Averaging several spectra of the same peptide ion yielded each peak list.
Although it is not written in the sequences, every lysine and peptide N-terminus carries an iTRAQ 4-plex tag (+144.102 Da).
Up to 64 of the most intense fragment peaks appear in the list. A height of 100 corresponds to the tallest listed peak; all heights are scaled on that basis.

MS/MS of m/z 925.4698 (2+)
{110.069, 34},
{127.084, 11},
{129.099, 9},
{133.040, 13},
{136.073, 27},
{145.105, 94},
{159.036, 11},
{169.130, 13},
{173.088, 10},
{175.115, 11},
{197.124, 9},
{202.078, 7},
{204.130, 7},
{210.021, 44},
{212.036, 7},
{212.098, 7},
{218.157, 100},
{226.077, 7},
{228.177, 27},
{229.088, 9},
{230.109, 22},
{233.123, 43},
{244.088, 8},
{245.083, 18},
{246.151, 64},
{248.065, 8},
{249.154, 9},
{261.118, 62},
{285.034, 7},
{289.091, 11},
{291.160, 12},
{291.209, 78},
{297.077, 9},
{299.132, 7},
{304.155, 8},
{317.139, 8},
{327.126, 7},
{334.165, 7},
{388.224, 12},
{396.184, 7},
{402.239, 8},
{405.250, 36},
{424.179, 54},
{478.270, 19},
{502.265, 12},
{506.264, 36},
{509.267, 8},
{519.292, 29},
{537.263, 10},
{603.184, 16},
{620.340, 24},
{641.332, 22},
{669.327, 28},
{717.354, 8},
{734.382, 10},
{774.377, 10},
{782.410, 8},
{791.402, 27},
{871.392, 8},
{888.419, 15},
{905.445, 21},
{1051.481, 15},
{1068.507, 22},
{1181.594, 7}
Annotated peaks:
a1	218.16
tag ion	145.11
y1	291.21
b1	246.15
PY internal	261.12
PYY internal	424.18
PY-CO internal	233.12
b3	506.26
y2	405.25
y3	519.29
b4	669.33
y6	791.40
imm Y	136.07
y4	620.34
y8	1068.51
a4	641.33
y7	905.45
a3	478.27
y8-NH3	1051.48
y7-NH3	888.42
y2-NH3	388.22
y3-NH3	502.27
y6-NH3	774.38
PYYI internal	537.26
y5	734.38
NN internal	229.09
y5-NH3	717.35
b5	782.41
y9	1181.59
YY internal	327.13
YY-CO internal	299.13
Interpretation: TPYYIYNGNTNNK
Confidence: secure
Runners-up: none found
Mods: only the fixed ones
Molecular formula: C78[13C]6H124N20[15N]2O25
Theoretical neutral mass: 1848.9250 Da
Backbone bonds with an ion: 11 of 12
Residues whose order the peaks leave open: P2-Y3

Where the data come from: The sample was obtained from Plasmodium falciparum. Fragmentation used: HCD.